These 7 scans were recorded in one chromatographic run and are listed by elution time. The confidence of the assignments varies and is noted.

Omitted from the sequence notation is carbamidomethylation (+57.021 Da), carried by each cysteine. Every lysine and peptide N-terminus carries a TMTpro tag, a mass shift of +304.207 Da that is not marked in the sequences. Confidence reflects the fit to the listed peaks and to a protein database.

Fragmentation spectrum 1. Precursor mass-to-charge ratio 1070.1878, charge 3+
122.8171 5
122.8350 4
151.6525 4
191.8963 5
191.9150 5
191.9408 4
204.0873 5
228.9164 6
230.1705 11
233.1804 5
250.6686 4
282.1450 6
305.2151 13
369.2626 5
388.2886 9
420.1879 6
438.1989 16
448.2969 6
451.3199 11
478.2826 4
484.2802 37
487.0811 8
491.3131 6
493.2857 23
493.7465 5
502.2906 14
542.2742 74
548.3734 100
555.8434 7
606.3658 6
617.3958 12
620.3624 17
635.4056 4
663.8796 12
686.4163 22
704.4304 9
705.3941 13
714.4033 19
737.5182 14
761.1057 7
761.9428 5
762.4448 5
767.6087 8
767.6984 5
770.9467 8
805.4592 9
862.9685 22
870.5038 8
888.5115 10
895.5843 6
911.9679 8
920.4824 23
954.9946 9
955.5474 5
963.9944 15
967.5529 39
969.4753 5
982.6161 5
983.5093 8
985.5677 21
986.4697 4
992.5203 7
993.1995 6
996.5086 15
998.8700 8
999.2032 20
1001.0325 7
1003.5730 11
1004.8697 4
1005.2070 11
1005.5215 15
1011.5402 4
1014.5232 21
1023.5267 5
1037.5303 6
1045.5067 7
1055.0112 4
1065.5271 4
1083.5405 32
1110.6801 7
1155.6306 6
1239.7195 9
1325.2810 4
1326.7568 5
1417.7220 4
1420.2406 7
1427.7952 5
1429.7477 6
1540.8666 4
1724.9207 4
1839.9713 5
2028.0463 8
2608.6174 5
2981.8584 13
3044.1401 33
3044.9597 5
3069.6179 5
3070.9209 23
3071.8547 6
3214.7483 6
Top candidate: KSASQESTLS[+79.9663]DDSTPPSS[+79.9663]SPK
Reliability: moderate
Could also be: KSASQESTLS[+79.9663]DDSTPPSSS[+79.9663]PK, very low; KSASQESTLS[+79.9663]DDSTPPS[+79.9663]SSPK, very low
The site of the modification is ambiguous.
Observed mass: 3207.542 Da
Assigned peaks under the best match:
mz,ion
282.1450,int(PPS)
305.2151,intact tag
369.2626,b1 2+
448.2969,b3 2+
451.3199,y1
493.2857,y7-H3PO4 2+
493.7465,y6 2+
542.2742,y7 2+
548.3734,y2
555.8434,b5 2+
617.3958,y3-H2O
620.3624,b6 2+
635.4056,y3
663.8796,b7 2+
704.4304,y4-H3PO4
705.3941,b8-H2O 2+
714.4033,b8 2+
737.5182,b1
761.9428,b9-H2O 2+
762.4448,b9-H2O 2+ isotope
770.9467,b9 2+
805.4592,b10-H3PO4 2+
862.9685,b11-H3PO4 2+
888.5115,y6-H3PO4
895.5843,b3
911.9679,b11 2+
920.4824,b12-H3PO4 2+
963.9944,b13-H3PO4 2+
969.4753,b12 2+
982.6161,b4
985.5677,y7-H3PO4
1014.5232,b14-H3PO4 2+
1037.5303,prec-H3PO4 3+
1065.5271,y7-H2O
1083.5405,y7
1110.6801,b5
1239.7195,b6
1326.7568,b7
1427.7952,b8
1540.8666,b9
1724.9207,b11-H3PO4
1839.9713,b12-H3PO4
2028.0463,b14-H3PO4

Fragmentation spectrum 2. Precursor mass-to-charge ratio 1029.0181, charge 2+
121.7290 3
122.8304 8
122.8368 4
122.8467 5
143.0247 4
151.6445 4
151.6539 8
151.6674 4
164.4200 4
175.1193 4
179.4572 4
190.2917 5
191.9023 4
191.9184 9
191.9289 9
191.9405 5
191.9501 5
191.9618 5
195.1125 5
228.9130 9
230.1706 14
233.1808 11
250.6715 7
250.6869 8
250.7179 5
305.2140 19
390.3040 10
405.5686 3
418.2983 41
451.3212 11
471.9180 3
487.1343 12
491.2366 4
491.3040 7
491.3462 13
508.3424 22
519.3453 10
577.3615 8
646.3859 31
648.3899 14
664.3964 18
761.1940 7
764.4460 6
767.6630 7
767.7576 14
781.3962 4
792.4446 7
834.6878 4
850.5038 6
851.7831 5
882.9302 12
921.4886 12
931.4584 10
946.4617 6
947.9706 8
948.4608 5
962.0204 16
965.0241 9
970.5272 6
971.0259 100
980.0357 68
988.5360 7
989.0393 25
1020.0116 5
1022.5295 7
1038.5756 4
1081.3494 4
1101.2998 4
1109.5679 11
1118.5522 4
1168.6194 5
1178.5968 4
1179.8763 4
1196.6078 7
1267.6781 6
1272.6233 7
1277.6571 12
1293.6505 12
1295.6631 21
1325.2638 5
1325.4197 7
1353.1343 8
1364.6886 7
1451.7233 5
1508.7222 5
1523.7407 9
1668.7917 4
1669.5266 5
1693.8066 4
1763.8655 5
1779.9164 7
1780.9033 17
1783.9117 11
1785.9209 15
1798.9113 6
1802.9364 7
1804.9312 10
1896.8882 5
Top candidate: LTEGSETSSVSS[+79.9663]GK
Reliability: high
Could also be: LTEGSETSSVS[+79.9663]SGK, very low
The site of the modification is ambiguous.
Chemical formula: C70[13C]14H144N17[15N]4O35P
Calculated mass: 2056.0222 Da
Precursor mass error: -0.3 ppm
Observed mass: 2056.022 Da
Assigned peaks under the best match:
mz,ion
305.2140,intact tag
390.3040,a1
418.2983,b1
451.3212,y1
491.3462,a2
508.3424,y2
519.3453,b2
577.3615,y3-H3PO4
648.3899,b3
664.3964,y4-H3PO4
764.4460,a5
792.4446,b5
850.5038,y6-H3PO4
921.4886,b6
931.4584,y6-NH3
948.4608,y6
980.0357,prec-H3PO4 2+
1020.0116,prec-H2O 2+
1022.5295,b7
1038.5756,y8-H3PO4
1109.5679,b8
1118.5522,y8-H2O
1178.5968,b9-H2O
1196.6078,b9
1267.6781,a10
1277.6571,b10-H2O
1295.6631,b10
1364.6886,b11-H2O
1451.7233,b12-H3PO4
1508.7222,b13-H3PO4

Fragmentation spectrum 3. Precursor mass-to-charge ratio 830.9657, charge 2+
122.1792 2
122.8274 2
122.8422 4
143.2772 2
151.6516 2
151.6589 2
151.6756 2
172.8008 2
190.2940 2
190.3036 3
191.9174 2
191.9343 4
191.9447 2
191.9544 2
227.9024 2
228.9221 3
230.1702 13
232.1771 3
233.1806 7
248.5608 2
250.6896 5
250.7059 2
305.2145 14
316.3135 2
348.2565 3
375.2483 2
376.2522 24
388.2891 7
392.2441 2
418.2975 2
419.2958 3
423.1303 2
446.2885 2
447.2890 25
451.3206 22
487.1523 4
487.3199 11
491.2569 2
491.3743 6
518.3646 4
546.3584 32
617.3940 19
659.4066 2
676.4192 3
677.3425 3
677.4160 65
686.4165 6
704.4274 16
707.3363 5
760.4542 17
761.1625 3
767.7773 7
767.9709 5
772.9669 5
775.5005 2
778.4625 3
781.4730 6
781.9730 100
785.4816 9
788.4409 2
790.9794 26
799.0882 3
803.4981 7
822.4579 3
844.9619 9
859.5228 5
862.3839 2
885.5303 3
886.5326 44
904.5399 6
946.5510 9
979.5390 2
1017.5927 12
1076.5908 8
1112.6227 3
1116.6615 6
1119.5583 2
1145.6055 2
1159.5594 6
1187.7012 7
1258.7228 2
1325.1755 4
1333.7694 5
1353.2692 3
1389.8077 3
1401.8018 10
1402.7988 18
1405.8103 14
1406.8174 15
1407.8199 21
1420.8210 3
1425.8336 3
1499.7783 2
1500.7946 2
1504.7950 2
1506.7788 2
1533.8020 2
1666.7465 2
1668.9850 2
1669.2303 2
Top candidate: AAVASVT[+79.9663]PEK
Reliability: very high
Could also be: none in contention
Chemical formula: C58[13C]14H124N13[15N]4O24P
Calculated mass: 1659.9094 Da
Precursor mass error: +4.5 ppm
Observed mass: 1659.917 Da
Assigned peaks:
mz,ion
305.2145,intact tag
348.2565,a1
376.2522,b1
419.2958,a2
447.2890,b2
451.3206,y1
518.3646,a3
546.3584,b3
617.3940,b4
659.4066,y3-H2O
677.4160,y3
686.4165,b5-H2O
704.4274,b5
760.4542,y4-H3PO4
775.5005,a6
781.9730,prec-H3PO4 2+
785.4816,b6-H2O
803.4981,b6
822.4579,prec-NH3 2+
859.5228,y5-H3PO4
886.5326,b7-H3PO4
946.5510,y6-H3PO4
1017.5927,y7-H3PO4
1112.6227,b9-H3PO4
1116.6615,y8-H3PO4
1187.7012,y9-H3PO4

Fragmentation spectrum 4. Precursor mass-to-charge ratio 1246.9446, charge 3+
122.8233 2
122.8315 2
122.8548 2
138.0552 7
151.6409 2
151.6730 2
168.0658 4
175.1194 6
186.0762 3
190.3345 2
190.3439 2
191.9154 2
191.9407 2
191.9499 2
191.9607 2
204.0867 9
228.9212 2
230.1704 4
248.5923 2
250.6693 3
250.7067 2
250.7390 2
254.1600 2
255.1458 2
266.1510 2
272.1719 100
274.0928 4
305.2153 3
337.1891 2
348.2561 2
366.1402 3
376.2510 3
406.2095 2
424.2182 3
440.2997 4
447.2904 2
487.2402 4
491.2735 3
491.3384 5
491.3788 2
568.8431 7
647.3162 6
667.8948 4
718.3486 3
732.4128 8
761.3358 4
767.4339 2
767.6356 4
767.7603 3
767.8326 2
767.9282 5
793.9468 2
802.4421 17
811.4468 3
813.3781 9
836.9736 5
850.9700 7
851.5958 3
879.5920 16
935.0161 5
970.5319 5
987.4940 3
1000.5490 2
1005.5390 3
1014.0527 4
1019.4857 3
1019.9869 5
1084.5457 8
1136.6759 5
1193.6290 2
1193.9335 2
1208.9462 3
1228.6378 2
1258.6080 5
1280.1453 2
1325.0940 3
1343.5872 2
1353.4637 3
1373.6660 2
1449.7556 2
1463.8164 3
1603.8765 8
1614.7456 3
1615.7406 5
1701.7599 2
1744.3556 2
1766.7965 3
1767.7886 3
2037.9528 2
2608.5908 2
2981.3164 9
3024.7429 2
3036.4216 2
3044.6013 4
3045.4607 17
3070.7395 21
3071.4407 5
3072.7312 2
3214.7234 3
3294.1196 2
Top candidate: AAKPCPTEAS[+79.9663]PPAASPSGDSSPPATAPYDPR
Reliability: very high
Could also be: none in contention
Chemical formula: C146[13C]14H251N38[15N]4O56PS
Calculated mass: 3737.7894 Da
Precursor mass error: +6.0 ppm
Observed mass: 3737.812 Da
Assigned peaks:
mz,ion
175.1194,y1
254.1600,y2-H2O
255.1458,y2-NH3
266.1510,int(PPA)
272.1719,y2
305.2153,intact tag
337.1891,int(PPAA)
348.2561,a1
376.2510,b1
424.2182,int(PPAAS)
440.2997,b3 2+
447.2904,b2
568.8431,b5 2+
647.3162,y5
667.8948,b7 2+
718.3486,y6
732.4128,b8 2+
767.9282,b9 2+
802.4421,b10-H3PO4 2+
850.9700,b11-H3PO4 2+
851.5958,a3
879.5920,b3
935.0161,b13-H3PO4 2+
970.5319,b14-H3PO4 2+
987.4940,y9
1014.0527,b15-H3PO4 2+
1019.4857,y21 2+
1019.9869,y21 2+ isotope
1084.5457,y10
1136.6759,b5
1258.6080,y12
1463.8164,b8
1603.8765,b10-H3PO4
1614.7456,y16
1615.7406,y16 isotope
1701.7599,y17
2037.9528,y21

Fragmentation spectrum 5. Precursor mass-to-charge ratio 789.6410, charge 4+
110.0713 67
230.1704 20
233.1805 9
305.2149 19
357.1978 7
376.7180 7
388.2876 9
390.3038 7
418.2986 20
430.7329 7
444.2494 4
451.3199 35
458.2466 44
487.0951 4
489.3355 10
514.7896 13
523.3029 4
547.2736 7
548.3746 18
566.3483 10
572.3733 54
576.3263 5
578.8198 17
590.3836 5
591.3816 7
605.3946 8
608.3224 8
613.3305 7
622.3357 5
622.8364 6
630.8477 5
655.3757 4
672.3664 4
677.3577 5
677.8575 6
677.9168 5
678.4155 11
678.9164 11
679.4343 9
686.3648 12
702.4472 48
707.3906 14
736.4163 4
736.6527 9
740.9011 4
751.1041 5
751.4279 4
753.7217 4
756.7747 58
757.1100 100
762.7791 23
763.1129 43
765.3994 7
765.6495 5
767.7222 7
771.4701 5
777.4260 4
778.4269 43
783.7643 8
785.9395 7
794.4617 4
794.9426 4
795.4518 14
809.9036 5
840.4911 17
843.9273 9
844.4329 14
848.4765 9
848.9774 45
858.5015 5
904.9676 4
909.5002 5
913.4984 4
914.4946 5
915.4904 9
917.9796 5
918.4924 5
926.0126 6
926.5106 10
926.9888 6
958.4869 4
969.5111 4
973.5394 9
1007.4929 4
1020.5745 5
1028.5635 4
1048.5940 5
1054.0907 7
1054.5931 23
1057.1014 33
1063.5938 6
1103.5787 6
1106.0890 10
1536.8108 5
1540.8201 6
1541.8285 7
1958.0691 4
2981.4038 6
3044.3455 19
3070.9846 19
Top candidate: SESVAHLQSQPS[+79.9663]LNSIHSS[+79.9663]PGPK
Reliability: low
Could also be: SESVAHLQSQPSLNS[+79.9663]IHSS[+79.9663]PGPK, very low; SESVAHLQS[+79.9663]QPSLNSIHSS[+79.9663]PGPK, very low
The site of the modification is ambiguous.
Observed mass: 3154.535 Da
Assigned peaks under the best match:
mz,ion
110.0713,imm. H
305.2149,intact tag
451.3199,y1
458.2466,b6 2+
514.7896,b7 2+
547.2736,y7 2+
548.3746,y2
578.8198,b8 2+
605.3946,y3
608.3224,b3
613.3305,b9-H2O 2+
622.3357,b9 2+
622.8364,b9 2+ isotope
677.3577,b10-H2O 2+
677.8575,b10-NH3 2+
686.3648,b10 2+
702.4472,y4
707.3906,b4
771.4701,y5-H3PO4
778.4269,b5
843.9273,y13-H3PO4 2+
844.4329,y13-H3PO4 2+ isotope
858.5015,y6-H3PO4
915.4904,b6
1028.5635,b7

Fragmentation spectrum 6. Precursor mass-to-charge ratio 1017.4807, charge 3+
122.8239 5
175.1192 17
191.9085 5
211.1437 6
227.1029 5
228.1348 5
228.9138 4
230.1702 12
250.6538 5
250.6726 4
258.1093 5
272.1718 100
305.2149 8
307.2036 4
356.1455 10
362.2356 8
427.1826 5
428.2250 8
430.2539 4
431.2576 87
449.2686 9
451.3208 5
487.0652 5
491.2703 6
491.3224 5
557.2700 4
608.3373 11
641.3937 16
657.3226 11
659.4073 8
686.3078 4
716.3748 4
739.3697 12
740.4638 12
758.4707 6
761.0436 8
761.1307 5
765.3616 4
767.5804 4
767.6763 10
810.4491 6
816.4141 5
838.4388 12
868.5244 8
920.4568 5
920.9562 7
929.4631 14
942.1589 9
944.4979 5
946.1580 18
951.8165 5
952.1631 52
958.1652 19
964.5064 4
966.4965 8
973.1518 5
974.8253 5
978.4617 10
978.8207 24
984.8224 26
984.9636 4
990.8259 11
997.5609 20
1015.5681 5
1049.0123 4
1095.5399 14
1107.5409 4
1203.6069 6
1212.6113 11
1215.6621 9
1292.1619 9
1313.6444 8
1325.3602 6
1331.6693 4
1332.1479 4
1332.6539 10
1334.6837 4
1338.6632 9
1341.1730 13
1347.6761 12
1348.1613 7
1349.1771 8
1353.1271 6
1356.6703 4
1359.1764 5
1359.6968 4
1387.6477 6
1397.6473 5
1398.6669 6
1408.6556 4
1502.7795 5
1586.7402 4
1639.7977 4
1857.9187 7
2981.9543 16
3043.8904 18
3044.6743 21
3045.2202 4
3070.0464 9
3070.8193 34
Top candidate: GS[+79.9663]PIVQEPEEASEPKEESS[+79.9663]PR
Reliability: high
Could also be: GS[+79.9663]PIVQEPEEASEPKEES[+79.9663]SPR, very low
The site of the modification is ambiguous.
Chemical formula: C111[13C]14H204N28[15N]4O51P2
Calculated mass: 3049.4180 Da
Precursor mass error: +0.8 ppm
Observed mass: 3049.420 Da
Assigned peaks under the best match:
mz,ion
175.1192,y1
211.1437,int(PI)
227.1029,int(EP)
228.1348,int(VQ)
258.1093,int(QE)
272.1718,y2
305.2149,intact tag
356.1455,int(EPE)
362.2356,b1
427.1826,int(PEEA)
428.2250,y4-H3PO4
431.2576,b2-H3PO4
557.2700,y5-H3PO4
608.3373,y8-H3PO4 2+
641.3937,b4-H3PO4
657.3226,y8 2+
659.4073,int(EPK)
686.3078,y6-H3PO4
716.3748,y10-H3PO4 2+
739.3697,b4
740.4638,b5-H3PO4
765.3616,y10 2+
810.4491,a5
816.4141,y12-H3PO4 2+
838.4388,b5
868.5244,b6-H3PO4
929.4631,y14-H3PO4 2+
966.4965,b6
984.8224,prec-H3PO4 3+
997.5609,b7-H3PO4
1095.5399,b7
1107.5409,y17-H3PO4 2+
1212.6113,y19-H3PO4 2+
1215.6621,y8-H3PO4
1313.6444,y8
1502.7795,y11-H3PO4
1639.7977,b13-H3PO4
1857.9187,y14-H3PO4

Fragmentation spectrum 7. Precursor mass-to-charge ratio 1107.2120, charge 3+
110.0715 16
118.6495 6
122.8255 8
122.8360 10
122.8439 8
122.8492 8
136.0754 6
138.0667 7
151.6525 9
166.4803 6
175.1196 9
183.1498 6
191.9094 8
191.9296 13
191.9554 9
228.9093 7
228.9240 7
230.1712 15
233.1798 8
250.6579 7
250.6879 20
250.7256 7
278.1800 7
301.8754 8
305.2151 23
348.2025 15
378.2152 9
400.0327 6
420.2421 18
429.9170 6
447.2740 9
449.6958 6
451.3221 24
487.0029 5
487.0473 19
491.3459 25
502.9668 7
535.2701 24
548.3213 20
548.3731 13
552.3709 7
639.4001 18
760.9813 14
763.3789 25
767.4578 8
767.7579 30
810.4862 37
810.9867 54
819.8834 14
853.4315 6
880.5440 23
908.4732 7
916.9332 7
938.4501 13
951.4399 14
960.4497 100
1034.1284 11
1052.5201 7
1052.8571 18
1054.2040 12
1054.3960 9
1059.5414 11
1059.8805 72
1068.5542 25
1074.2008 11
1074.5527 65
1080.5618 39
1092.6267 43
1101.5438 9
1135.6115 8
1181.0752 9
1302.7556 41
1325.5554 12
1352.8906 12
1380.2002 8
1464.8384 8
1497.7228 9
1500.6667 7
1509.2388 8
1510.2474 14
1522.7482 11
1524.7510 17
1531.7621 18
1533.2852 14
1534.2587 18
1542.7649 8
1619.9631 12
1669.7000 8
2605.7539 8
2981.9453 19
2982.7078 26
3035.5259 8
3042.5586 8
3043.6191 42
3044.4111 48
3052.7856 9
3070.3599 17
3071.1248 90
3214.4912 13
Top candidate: DDVEGMMSQGQRPTT[+79.9663]PIPDIQSTK
Reliability: high
Could also be: DDVEGMMSQGQRPT[+79.9663]TPIPDIQSTK, very low
The site of the modification is ambiguous.
Chemical formula: C124[13C]14H230N33[15N]4O50PS2
Calculated mass: 3318.6122 Da
Precursor mass error: +0.6 ppm
Observed mass: 3318.614 Da
Assigned peaks under the best match:
mz,ion
305.2151,intact tag
420.2421,b1
451.3221,y1
535.2701,b2
552.3709,y2
639.4001,y3
763.3789,b4
767.4578,y4
819.8834,b12 2+
880.5440,y5
951.4399,b6
960.4497,b15-H3PO4 2+
1074.5527,prec-H3PO4 3+
1092.6267,y7
1101.5438,prec-NH3 3+
1302.7556,y9

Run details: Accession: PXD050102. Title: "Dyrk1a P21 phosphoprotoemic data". Species: Mus musculus. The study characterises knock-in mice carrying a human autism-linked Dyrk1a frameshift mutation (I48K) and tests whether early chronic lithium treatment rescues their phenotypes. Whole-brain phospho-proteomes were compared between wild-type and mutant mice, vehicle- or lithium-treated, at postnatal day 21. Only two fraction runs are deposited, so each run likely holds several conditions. Recorded for this sample: material: whole brain; time: postnatal day 21; extract: phosphopeptide immunoaffinity enrichment. The protein sample was treated with trypsin for digestion. Measured on Orbitrap Fusion (HCD).